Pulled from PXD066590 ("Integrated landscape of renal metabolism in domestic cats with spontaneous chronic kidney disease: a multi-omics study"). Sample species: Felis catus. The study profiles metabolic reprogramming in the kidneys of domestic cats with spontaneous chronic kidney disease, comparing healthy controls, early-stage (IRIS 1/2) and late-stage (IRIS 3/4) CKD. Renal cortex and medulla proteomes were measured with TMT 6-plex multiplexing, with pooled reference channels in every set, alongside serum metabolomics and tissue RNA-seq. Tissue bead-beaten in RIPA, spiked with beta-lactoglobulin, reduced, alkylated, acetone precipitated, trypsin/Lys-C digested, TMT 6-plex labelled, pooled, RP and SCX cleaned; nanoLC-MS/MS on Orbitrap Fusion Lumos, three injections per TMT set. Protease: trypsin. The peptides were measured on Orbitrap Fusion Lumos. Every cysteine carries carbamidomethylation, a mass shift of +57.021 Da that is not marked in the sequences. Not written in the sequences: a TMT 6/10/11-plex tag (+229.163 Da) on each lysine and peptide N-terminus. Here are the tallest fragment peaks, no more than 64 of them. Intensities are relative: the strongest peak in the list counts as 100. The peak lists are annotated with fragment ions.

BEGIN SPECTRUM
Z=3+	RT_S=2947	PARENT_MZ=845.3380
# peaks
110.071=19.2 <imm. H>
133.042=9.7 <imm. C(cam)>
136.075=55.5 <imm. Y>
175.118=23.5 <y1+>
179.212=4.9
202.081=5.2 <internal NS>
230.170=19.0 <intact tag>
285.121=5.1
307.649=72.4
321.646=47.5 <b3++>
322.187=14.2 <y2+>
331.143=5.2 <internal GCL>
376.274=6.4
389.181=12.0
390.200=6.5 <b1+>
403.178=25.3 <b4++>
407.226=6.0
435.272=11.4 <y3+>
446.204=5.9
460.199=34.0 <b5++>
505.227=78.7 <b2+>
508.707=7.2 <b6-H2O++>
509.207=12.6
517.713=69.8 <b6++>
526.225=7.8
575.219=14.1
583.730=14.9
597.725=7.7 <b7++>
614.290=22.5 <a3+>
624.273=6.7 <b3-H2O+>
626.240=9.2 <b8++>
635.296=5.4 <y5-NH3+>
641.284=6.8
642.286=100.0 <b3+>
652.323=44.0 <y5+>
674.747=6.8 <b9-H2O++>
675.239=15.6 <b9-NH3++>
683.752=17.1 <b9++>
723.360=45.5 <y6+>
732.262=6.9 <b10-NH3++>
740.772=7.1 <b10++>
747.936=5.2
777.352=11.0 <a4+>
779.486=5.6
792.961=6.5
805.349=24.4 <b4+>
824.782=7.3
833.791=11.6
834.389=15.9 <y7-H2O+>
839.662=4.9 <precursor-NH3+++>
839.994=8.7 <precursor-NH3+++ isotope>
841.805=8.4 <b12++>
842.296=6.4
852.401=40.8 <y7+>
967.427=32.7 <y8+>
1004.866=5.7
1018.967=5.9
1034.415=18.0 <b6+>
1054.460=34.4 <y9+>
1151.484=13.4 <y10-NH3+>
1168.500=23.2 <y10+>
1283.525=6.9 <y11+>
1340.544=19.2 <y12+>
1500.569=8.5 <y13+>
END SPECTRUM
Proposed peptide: CDHYNDCGDNSDEAGCLFR (prob. 99%)
PTMs: only the fixed ones | Monoisotopic mass: 2532.9896 Da | Intensity explained: 82% | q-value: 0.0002 | Protein's organism: Felis catus | Observed mass: 2532.992 Da | Order taken from the database: G15-C16